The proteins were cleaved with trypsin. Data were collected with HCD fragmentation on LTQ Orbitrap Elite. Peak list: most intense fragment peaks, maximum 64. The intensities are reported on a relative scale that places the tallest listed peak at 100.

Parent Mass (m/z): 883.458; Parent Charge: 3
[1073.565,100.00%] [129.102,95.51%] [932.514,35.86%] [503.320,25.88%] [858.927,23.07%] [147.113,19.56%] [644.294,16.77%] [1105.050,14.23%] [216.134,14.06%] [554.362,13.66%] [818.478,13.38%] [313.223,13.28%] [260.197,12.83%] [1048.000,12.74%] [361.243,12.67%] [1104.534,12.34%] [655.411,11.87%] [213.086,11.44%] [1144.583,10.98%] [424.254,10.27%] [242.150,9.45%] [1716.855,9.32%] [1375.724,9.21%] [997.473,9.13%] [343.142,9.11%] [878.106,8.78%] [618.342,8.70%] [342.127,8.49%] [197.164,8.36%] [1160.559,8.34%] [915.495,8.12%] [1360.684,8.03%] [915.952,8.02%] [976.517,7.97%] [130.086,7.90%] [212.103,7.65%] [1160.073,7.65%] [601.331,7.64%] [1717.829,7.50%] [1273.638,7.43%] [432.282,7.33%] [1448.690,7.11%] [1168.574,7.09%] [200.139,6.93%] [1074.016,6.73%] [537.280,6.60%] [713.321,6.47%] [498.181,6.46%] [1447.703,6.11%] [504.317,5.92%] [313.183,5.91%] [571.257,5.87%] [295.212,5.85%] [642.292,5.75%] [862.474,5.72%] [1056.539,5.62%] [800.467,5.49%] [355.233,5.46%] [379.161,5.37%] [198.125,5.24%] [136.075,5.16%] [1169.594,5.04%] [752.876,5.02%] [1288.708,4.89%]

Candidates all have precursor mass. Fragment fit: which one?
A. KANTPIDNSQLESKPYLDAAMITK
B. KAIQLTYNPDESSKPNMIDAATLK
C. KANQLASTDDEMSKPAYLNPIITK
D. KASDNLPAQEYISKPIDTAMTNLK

The answer is B.

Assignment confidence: confident
Fragment ions:
147.113  y1 +K
260.197  y2 +L
361.243  y3 +T
432.282  y4 +A
503.320  y5 +A
618.342  y6 +D
862.474  y8 +MI
976.517  y9 +N
1073.565  y10 +P
537.280  y10(2+)
601.331  y11(2+) +K
1288.708  y12 +S
1375.724  y13 +S
752.876  y14(2+) +E
1716.855  y16 +PD
858.927  y16(2+)
915.952  y17(2+) +N
997.473  y18(2+) +Y
1048.000  y19(2+) +T
1104.534  y20(2+) +L
1168.574  y21(2+) +Q
200.139  b2 +KA
313.223  b3 +I
554.362  b5 +QL
655.411  b6 +T
818.478  b7 +Y
932.514  b8 +N
1144.583  b10 +PD
1273.638  b11 +E
1360.684  b12 +S
1447.703  b13 +S
129.102  y1-H2O
130.086  y1-NH3
1056.539  y10-NH3
1160.073  y21-NH3(2+)
295.212  b3-H2O
424.254  b4-NH3
800.467  b7-H2O
915.495  b8-NH3
198.125  int SK-H2O
212.103  int NP
213.086  int PD
216.134  int SK
242.150  int IQ
342.127  int PDE
343.142  int PNM
355.233  int IQL
379.161  int TYN
571.257  int PNMID
642.292  int PNMIDA
136.075  imm(Y)